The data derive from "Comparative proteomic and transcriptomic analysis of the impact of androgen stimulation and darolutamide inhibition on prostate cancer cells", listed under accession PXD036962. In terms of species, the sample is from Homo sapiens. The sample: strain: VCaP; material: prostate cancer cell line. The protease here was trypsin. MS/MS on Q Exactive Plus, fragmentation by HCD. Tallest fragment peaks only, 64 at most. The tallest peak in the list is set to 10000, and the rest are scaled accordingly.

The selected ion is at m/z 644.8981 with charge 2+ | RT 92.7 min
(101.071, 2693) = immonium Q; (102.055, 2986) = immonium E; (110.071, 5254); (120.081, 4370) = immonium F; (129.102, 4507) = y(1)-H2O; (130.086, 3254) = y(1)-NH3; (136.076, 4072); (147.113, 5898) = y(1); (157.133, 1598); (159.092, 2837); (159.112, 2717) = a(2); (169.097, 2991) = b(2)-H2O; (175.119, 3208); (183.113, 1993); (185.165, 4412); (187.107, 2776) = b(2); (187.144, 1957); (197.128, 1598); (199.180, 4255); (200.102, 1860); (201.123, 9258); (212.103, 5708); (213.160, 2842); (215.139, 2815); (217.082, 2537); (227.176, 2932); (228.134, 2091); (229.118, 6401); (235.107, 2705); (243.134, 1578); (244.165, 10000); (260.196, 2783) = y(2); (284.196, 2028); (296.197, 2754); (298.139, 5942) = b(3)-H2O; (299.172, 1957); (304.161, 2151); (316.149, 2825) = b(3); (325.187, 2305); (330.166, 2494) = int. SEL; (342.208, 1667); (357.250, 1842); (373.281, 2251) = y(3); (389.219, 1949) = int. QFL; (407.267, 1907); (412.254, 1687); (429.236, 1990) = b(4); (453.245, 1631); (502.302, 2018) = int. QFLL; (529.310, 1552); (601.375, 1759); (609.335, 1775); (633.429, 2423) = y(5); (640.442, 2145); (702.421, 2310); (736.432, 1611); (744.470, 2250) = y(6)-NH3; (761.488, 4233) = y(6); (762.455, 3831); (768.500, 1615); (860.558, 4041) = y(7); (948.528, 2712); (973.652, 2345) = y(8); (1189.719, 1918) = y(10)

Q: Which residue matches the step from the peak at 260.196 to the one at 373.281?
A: The distance between the peaks is 113.085, which fits the residue mass of leucine or isoleucine (L/I), 113.084.

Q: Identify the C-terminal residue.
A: Lysine (K).

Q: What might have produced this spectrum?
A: {"VSELVQFLLIK": "high"}

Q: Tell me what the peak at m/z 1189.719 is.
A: The identity of the m/z 1189.719 peak is y(10): the last 10 residues (SELVQFLLIK), charge 1+.

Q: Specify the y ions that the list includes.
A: y1, y2, y3, y5, y6, y7, y8 and y10.

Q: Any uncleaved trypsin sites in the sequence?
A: Missed sites: 0.

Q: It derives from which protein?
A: Non-structural maintenance of chromosomes element 3 homolog (NSMCE3, Q96MG7), residues 89 to 99.